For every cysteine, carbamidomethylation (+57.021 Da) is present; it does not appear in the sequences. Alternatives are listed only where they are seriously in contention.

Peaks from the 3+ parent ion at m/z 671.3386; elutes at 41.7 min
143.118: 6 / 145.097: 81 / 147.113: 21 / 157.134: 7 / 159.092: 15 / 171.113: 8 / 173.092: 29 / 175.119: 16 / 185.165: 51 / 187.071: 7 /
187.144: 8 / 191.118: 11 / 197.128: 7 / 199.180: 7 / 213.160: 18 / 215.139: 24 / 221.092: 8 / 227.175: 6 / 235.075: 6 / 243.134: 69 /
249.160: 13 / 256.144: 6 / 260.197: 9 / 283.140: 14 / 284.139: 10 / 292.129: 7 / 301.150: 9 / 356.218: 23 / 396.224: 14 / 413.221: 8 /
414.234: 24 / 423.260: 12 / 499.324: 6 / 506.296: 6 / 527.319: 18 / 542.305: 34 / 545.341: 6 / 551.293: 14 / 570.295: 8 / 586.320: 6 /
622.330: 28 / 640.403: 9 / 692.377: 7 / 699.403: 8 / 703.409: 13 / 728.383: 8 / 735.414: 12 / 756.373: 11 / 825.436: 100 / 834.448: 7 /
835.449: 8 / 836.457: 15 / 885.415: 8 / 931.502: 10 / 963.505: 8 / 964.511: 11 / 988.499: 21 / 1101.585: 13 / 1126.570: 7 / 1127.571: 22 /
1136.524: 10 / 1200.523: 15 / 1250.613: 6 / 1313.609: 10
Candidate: TADGKLILGEEEWM[+15.9949]YIK
Reliability: 99%
PTMs: oxidation on M14 | Formula: C91H142N20O29S | Theoretical neutral mass: 2010.9972 Da | Precursor mass error: -1.6 ppm | Bonds covered: 10 of 16 | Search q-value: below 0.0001 | Precursor neutral mass: 2010.994 Da | Order taken from the database: T1-A2, D3-L6, G9-E11
Interpreted peaks: 825.436: y13-H2O^2, 145.097: a2, 173.092: b2, 414.234: internal-DGKL, 147.113: y1, 1200.523: y9, 159.092: immonium W, 423.260: y3, 756.373: y5, 1136.524: y9-CH4SO, 1313.609: y10, 301.150: internal-DGK, 260.197: y2, 570.295: y4, 699.403: b7, 885.415: y6, 692.377: y5-CH4SO, 506.296: y4-CH4SO, 586.320: b6

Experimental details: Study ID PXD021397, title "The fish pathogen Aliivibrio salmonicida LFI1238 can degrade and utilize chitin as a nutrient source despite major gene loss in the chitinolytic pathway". Biological source: Aliivibrio salmonicida LFI1238. Experimental condition: strain: LFI1238; medium: minimal medium with 1% beta-chitin as sole carbon source; time: mid-exponential phase. Proteolytic enzyme: trypsin. These are HCD spectra acquired on Q Exactive.